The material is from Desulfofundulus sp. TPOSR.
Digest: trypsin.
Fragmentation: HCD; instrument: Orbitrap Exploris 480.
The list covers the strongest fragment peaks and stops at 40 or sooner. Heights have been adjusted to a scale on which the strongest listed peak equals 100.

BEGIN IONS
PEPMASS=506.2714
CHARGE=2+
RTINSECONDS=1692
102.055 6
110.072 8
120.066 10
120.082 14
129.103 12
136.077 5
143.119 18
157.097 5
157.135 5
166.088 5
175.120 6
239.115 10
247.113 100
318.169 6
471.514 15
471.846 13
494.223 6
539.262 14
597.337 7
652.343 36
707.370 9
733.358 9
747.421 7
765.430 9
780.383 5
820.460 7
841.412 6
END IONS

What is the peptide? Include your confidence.
* THSVNLLPM | 98%

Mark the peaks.
247.11 -> y2, 652.34 -> b6, 539.26 -> b5, 239.12 -> b2, 765.43 -> b7, 110.07 -> imm H, 747.42 -> b7-H2O

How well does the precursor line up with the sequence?
We calculate m/z 506.2682, so the error is +6.3 ppm.

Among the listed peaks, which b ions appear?
b2, b5, b6 and b7.

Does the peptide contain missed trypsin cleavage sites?
It has none.